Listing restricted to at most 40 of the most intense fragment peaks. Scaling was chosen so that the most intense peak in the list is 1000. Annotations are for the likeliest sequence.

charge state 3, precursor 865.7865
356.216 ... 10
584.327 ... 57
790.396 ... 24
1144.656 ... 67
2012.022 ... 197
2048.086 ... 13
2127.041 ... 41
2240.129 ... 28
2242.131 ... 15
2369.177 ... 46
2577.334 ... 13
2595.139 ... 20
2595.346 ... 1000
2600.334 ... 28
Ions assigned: 1144.656 (y10), 2012.022 (y18), 2127.041 (y19 +D), 2240.129 (y20 +L), 2369.177 (y21 +E), 790.396 (y21(3+)), 356.216 (b3 +LLE), 584.327 (b5 +LD), 2595.346 (precursor)
Sequence: LLELDPTPNDDLDPGTRKPVSFR
Assignment confidence: tentative, 60%
Also possible: none

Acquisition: This sample is of Bos taurus origin. Sample conditions: material: feces; setting: rewilded free-ranging herd, forest and coastal foraging; extract: microbial cell protein, in-gel tryptic digest. The proteins had been digested by trypsin. The spectra were recorded on timsTOF Pro.